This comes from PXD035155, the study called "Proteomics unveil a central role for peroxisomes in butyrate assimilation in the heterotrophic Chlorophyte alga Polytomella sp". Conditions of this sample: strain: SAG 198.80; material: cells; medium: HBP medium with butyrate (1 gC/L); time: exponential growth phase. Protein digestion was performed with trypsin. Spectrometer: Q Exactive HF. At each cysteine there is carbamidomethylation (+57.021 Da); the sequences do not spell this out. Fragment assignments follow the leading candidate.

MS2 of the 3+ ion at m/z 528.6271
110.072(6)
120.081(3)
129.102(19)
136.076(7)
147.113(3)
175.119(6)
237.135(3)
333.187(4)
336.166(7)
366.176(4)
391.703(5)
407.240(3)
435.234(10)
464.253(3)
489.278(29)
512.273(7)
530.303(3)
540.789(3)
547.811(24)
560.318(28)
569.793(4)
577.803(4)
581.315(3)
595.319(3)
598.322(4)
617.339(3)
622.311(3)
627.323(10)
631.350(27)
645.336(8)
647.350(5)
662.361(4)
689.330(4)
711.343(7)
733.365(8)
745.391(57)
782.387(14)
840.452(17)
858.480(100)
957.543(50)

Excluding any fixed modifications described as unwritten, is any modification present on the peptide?
Negative.

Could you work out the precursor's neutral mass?
1582.859 Da = 3 × (m/z − 1.00728).

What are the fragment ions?
  175.119 y1
  333.187 y3
  489.278 y5
  560.318 y6
  631.350 y7
  745.391 y8
  858.480 y9
  957.543 y10
  547.811 y11(2+)
  598.322 y12(2+)
  627.323 b5
  617.339 b12-H2O(2+)
  237.135 int. HV
  336.166 int. PTH
  435.234 int. PTHV
  662.361 int. PTHVLN
  110.072 H immonium
  136.076 Y immonium

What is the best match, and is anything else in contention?
YKPTHVLNAAGVTGR
Probability: 99%
Lower-ranked matches: none